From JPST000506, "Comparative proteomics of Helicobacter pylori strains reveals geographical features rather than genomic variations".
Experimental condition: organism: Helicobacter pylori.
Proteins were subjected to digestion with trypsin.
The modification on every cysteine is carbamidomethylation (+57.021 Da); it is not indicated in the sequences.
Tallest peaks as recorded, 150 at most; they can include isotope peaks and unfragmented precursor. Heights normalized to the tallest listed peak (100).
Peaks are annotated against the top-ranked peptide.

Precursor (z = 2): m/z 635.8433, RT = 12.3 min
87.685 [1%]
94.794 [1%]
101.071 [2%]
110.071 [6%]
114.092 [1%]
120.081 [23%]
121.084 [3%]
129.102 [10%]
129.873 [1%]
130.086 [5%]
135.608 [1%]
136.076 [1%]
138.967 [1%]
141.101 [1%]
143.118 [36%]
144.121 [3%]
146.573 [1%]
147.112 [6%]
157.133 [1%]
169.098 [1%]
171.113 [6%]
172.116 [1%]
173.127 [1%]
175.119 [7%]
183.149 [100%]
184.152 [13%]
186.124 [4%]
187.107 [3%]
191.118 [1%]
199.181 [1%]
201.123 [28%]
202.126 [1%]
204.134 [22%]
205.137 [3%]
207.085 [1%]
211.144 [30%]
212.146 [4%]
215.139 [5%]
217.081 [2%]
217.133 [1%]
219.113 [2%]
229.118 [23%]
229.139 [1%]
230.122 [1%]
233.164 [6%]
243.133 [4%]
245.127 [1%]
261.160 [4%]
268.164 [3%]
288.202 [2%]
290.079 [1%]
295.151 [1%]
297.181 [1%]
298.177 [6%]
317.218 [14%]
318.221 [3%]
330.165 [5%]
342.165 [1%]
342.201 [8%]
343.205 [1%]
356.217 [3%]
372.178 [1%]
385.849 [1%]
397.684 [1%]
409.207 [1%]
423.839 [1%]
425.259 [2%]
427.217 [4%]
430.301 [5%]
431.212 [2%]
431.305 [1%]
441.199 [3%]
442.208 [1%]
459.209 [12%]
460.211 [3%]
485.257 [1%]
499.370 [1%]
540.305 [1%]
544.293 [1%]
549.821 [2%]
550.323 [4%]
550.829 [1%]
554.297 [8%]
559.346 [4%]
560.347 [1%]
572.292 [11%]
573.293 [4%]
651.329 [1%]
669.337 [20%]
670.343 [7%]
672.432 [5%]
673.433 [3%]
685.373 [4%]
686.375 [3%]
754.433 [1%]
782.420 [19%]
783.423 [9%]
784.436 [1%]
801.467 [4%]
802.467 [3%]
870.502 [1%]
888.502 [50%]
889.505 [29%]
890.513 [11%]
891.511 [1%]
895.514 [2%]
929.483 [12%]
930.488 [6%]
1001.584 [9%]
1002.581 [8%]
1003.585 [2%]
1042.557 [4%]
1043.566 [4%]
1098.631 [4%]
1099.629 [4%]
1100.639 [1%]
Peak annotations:
* 201.123 = a2
* 120.081 = immonium F
* 229.118 = b2
* 669.337 = y5
* 782.420 = y6
* 929.483 = y7
* 783.423 = y6 isotope
* 342.201 = b3
* 554.297 = y4
* 670.343 = y5 isotope
* 175.119 = y1
* 110.071 = immonium H
* 930.488 = y7 isotope
* 1042.557 = y8
* 1043.566 = y8 isotope
* 121.084 = immonium F isotope
* 425.259 = y3
* 202.126 = a2 isotope
* 343.205 = b3 isotope
* 230.122 = b2 isotope
* 651.329 = y5-H2O
* 295.151 = y2-NH3
Top candidate: DILFIDEIHR
Match confidence: secure
PTMs: none
Precursor error: +0.2 ppm
Source protein: Holliday junction branch migration complex subunit RuvB (ruvB, O25699)
Residues: 106-115
Taxon: Helicobacter pylori
Observed mass: 1269.672 Da
Residues the ladder does not order: D1-I2, I8-H9
Probably co-isolated: GIPISELEIIGK (2+, m/z 634.88): y1 147.112, b2 171.113, y2 204.134, b3 268.164, y3 317.218, y4 430.301, y5 559.346, y6 672.432, y7 801.467, y8 888.502, y9 1001.584